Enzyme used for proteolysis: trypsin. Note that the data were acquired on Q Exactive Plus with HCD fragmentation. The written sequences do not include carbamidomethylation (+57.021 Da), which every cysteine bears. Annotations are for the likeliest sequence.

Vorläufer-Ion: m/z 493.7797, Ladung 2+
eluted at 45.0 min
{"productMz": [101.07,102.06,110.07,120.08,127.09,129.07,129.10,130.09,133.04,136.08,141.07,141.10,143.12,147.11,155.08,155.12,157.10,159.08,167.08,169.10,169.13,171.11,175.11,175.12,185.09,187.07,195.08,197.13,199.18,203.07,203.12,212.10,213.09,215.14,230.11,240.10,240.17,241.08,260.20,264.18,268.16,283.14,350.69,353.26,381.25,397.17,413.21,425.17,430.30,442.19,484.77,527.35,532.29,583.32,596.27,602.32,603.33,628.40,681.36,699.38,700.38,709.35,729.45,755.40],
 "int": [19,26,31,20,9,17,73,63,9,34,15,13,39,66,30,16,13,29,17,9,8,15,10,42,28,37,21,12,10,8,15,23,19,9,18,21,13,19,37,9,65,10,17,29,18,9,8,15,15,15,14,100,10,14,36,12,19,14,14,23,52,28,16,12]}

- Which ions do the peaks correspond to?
  y1 147.11, y2 260.20, y4 430.30, y5 527.35, y5++ 264.18, y6 628.40, y7 729.45, y1-H2O 129.10, y1-NH3 130.09, b2-H2O 240.10, b2-NH3 241.08, b4-H2O 442.19, b6-H2O 596.27, b7-H2O 709.35, a1 101.07, a2 230.11, precursor-H2O++ 484.77, PGL internal 268.16, PGLI internal 381.25, imm E 102.06

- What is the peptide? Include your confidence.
  QETTPGLIK (secure, 99%)

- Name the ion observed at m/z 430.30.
  m/z 430.30 = y4; the last 4 residues (GLIK), charge 1+.

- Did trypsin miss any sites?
  The peptide contains none.

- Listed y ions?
  y1, y2, y4, y5, y6 and y7.